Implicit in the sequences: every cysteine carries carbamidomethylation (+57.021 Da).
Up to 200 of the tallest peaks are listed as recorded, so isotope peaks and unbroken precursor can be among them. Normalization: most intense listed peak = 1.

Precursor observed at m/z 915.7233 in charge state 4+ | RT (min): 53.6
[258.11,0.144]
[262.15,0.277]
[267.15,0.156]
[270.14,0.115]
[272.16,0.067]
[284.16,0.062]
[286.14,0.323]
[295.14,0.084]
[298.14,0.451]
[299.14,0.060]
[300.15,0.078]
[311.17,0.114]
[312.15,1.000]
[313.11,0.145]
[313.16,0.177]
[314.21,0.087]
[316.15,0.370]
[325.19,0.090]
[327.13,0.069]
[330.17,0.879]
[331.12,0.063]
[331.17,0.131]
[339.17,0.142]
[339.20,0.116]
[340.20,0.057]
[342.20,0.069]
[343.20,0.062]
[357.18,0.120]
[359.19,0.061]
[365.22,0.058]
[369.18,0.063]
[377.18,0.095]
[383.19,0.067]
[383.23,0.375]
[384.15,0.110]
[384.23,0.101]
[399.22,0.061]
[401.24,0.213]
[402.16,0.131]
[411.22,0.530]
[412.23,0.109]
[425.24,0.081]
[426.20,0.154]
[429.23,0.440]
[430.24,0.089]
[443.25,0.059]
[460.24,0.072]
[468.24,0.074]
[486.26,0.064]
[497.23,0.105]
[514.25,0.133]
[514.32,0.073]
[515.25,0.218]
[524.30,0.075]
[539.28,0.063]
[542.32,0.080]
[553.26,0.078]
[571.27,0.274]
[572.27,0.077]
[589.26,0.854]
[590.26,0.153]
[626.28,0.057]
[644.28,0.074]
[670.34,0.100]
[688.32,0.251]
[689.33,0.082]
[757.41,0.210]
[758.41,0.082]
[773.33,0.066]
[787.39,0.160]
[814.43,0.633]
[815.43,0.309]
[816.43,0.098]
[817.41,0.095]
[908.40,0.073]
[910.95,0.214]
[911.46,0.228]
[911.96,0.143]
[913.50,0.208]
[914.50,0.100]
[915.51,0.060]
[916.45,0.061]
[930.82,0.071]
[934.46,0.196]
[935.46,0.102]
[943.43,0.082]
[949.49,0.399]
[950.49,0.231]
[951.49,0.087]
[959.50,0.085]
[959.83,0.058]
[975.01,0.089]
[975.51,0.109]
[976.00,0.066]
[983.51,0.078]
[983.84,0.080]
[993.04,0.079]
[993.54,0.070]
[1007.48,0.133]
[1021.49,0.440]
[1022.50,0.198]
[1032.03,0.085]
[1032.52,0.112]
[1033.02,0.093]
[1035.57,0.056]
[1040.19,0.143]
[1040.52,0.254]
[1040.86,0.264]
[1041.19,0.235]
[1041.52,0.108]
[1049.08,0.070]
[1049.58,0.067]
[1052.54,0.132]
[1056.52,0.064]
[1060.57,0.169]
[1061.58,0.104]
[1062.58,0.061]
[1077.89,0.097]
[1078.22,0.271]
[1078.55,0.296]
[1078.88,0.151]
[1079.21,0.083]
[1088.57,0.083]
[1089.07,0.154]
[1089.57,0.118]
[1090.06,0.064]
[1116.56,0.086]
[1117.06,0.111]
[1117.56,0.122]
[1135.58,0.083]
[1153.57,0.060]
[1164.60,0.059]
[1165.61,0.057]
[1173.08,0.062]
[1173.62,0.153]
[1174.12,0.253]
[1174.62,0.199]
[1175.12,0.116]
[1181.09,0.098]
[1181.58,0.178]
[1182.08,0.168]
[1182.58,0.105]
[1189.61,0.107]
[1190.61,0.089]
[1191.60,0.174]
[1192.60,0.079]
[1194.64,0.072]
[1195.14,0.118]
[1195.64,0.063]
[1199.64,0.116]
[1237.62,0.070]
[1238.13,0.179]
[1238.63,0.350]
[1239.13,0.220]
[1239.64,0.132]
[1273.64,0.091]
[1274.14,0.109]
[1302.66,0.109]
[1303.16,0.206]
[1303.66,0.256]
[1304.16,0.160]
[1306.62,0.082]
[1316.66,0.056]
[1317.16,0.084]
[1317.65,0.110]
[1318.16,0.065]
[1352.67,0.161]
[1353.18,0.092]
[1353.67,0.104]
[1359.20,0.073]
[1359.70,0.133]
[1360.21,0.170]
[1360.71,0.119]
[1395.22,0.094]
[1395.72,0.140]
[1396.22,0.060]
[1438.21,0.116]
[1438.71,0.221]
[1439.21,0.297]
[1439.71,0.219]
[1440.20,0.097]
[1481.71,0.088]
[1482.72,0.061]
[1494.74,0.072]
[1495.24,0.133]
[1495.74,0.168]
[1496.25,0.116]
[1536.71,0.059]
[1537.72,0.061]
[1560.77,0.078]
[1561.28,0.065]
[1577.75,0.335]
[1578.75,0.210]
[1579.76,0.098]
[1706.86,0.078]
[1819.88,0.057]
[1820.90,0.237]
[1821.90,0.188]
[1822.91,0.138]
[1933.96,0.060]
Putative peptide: IDTVLGDASALEEGLLNKPGGKEYEFVGPSLTDPK (prob. 0.99)
Formula: C163H259N39O56 | Calculated monoisotopic mass: 3658.8618 Da | Precursor mass error: +0.6 ppm | Share of listed intensity explained: 52% | Bonds covered: 20 of 34 | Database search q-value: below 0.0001 | From protein: Arginine/ornithine periplasmic binding protein-dependent transporter (aotJ, B6EH61) | Position in protein: 175-209 | Neutral mass: 3658.864 Da | Order not shown by the fragments: I1-T3, G6-A10, G14-L15, P19-K22, P29-L31, D33-K35
What each peak is: b3-H2O (312.15), b3 (330.17), y8 (814.43), b4-H2O (411.22), internal DTV-H2O (298.14), b4 (429.23), b27(3+) (949.49), internal DTV (316.15), y23(2+) M+1 (1238.63), internal LGD (286.14), y8 M+1 (815.43), y31(3+) M+2 (1078.55), y31(3+) M+1 (1078.22), y30(3+) M+2 (1040.86), y24(2+) M+2 (1303.66), y30(3+) M+1 (1040.52), y22(2+) M+1 (1174.12), y17 (1820.90), y30(3+) M+3 (1041.19), y17(2+) M+1 (911.46), y23(2+) M+2 (1239.13), y17(2+) (910.95), a4 (401.24), y7 (757.41), y9 (913.50), y24(2+) M+1 (1303.16), y22(2+) M+2 (1174.62), y17 M+1 (1821.90), y23(2+) (1238.13), b3-H2O M+1 (313.16), y25(2+) M+2 (1360.21), y10 (1060.57), y12 (1352.67), y24(2+) M+3 (1304.16), y20(2+) M+1 (1089.07), y22(2+) (1173.62), y31(3+) M+3 (1078.88), y17(2+) M+2 (911.96), y30(3+) (1040.19), y17 M+2 (1822.91), internal PSLTD (514.25), y25(2+) M+1 (1359.70), y23(2+) M+3 (1239.64), b3 M+1 (331.17), internal LGDA (357.18), y25(2+) M+3 (1360.71), y20(2+) M+2 (1089.57), y22(2+) M+3 (1175.12), y19(2+) M+1 (1032.52), b4-H2O M+1 (412.23), y24(2+) (1302.66), y18(2+) M+1 (975.51), y11 (1189.61), y10 M+1 (1061.58), y12 M+1 (1353.67), y9 M+1 (914.50), y8 M+2 (816.43), y31(3+) (1077.89), y19(2+) M+2 (1033.02), b4 M+1 (430.24), y18(2+) (975.01), y11 M+1 (1190.61), y13 (1481.71), internal TVL (314.21), y19(2+) (1032.03), y20(2+) (1088.57), y7 M+1 (758.41), b5 (542.32), internal EGL (300.15), b5-H2O (524.30), y25(2+) (1359.20), y4 (460.24), internal SAL (272.16), y18(2+) M+2 (976.00), internal GDAS (331.12), internal ASAL (343.20), y10 M+2 (1062.58), internal PSLT (399.22), y3 (359.19), y13 M+1 (1482.72), internal DTV-H2O M+1 (299.14), y9 M+2 (915.51), internal NKP (340.20)

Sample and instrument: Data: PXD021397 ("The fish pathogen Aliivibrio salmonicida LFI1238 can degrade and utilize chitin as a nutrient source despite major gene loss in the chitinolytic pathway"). The analysed material came from Aliivibrio salmonicida LFI1238. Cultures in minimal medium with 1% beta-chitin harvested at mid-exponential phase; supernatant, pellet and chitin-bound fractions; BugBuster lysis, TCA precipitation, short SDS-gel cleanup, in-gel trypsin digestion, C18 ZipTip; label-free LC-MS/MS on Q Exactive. Sample conditions: strain: LFI1238; medium: minimal medium with 1% beta-chitin as sole carbon source; time: mid-exponential phase. The proteins underwent trypsin digestion. These are HCD spectra acquired on Q Exactive.